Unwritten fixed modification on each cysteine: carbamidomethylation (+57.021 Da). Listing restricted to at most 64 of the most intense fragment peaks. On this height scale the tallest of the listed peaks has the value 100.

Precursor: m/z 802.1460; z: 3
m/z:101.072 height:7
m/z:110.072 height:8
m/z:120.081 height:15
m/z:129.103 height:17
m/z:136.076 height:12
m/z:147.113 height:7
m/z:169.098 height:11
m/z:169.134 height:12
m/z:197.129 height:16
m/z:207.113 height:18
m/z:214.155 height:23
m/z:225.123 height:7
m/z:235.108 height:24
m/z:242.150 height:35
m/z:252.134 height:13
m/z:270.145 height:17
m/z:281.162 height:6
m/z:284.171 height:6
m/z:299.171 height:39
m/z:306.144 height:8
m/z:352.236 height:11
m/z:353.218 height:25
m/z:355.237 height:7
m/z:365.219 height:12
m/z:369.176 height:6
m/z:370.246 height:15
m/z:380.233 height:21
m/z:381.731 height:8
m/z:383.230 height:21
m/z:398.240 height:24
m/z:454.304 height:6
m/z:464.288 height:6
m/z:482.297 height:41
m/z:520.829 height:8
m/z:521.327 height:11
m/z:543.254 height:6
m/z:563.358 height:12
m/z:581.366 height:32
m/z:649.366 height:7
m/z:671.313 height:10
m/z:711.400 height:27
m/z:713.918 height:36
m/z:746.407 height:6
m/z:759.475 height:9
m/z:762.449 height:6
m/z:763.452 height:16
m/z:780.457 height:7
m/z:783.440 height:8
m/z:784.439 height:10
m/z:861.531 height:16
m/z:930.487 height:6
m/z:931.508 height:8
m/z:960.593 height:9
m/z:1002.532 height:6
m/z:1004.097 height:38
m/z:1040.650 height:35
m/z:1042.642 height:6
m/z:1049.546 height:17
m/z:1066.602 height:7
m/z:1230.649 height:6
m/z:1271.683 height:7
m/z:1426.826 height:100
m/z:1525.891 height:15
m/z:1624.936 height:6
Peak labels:
  101.07 a_1
  129.10 y_1-H2O
  147.11 y_1
  169.10 internal PA
  169.13 internal VP-CO
  197.13 internal VP
  214.16 a_2
  225.12 b_2-NH3
  242.15 b_2
  252.13 internal PAT-H2O
  270.15 internal PAT
  281.16 b_3-H2O
  299.17 b_3
  370.25 a_4
  383.23 internal PATI
  398.24 b_4
  482.30 internal PATIV
  520.83 y_9++
  521.33 y_9++ isotope
  581.37 internal PATIVV
  649.37 b_7-H2O
  713.92 y_13++
  759.48 y_6
  762.45 b_8-H2O
  763.45 y_14++
  780.46 b_8
  861.53 b_9-H2O
  960.59 b_10-H2O
  1004.10 y_19++
  1040.65 y_9
  1426.83 y_13
  1525.89 y_14
Candidate peptides:
  QLGVPATIVVPSTTPALTIERLK (confidence 90%)
Modified residues: none
Chemical formula: C109H190N28O32
Theoretical neutral mass: 2403.4101 Da
Precursor mass error: +2.5 ppm
Backbone bonds with an ion: 9 of 22
Observed mass: 2403.416 Da
Order not fixed by the main ion series: Q1-L2, P5-I8, P11-T14, P15-L17, T18-L22

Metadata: Taxon: Homo sapiens. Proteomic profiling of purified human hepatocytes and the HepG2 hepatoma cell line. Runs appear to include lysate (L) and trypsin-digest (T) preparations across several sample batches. Recorded for this sample: method: Q Exactive, LC-MS/MS. Proteins were proteolysed with trypsin. Fragmentation: HCD.